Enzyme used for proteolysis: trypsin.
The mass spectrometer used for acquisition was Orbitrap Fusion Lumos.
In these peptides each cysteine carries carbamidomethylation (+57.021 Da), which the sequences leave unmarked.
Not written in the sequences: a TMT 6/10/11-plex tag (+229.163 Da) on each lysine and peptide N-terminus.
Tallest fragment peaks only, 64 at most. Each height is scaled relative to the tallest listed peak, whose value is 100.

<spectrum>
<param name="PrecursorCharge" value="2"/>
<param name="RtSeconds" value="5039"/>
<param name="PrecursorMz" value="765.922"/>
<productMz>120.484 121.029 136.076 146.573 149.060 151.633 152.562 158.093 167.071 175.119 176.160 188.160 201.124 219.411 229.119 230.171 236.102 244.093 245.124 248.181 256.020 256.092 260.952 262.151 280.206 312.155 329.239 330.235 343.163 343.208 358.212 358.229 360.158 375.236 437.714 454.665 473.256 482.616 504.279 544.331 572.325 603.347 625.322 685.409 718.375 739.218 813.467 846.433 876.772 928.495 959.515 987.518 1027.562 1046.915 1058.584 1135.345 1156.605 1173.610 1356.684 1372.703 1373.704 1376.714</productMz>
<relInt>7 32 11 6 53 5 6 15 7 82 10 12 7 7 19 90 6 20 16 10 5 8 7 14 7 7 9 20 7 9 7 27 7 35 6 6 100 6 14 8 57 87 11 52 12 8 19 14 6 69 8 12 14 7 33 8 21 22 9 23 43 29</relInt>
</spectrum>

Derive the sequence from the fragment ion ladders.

The 2+ precursor at m/z 765.922 corresponds to a neutral mass of 1529.829 Da.

Series: y; read from: C-terminus; start: water plus a proton (19.018):
y1 175.119: +156.101 = R
y2 262.151: +87.032 = S
y3 375.236: +113.085 = L/I
y4 504.279: +129.043 = E
y5 603.347: +99.068 = V
y6 718.375: +115.028 = D
y7 846.433: +128.058 = Q
y8 959.515: +113.082 = L/I
y9 1058.584: +99.069 = V
y10 1173.610: +115.026 = D
The last y ion falls 357.23 short of MH+, which corresponds to Q with the terminal +229.16

Reading from the N-terminal end, the b series starts at a proton (1.007):
b1 358.229: +357.222 = Q with the terminal +229.16
b2 473.256: +115.027 = D
b3 572.325: +99.069 = V
b4 685.409: +113.084 = L/I
b5 813.467: +128.058 = Q
b6 928.495: +115.028 = D
b7 1027.562: +99.067 = V
b8 1156.605: +129.043 = E
Interval from the last b ion to the full peptide (MH+ less H2O): 356.22 = a gap of unknown composition

The matching sequence is QDVIQDVEISR, which has a calculated mass of 1529.825 Da. The masses do not tell L from I, so that choice is not read from the ladders.

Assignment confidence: almost certain
Assigned peaks:
158.093  y(1)-17
175.119  y(1)
201.124  internal IS
229.119  internal VE
230.171  intact tag
244.093  internal QD
245.124  y(2)-17
262.151  y(2)
330.235  a(1)
343.163  internal QDV
358.212  y(3)-17
358.229  b(1)
375.236  y(3)
473.256  b(2)
504.279  y(4)
544.331  a(3)
572.325  b(3)
603.347  y(5)
685.409  b(4)
718.375  y(6)
813.467  b(5)
846.433  y(7)
928.495  b(6)
959.515  y(8)
1027.562  b(7)
1058.584  y(9)
1156.605  b(8)
1173.610  y(10)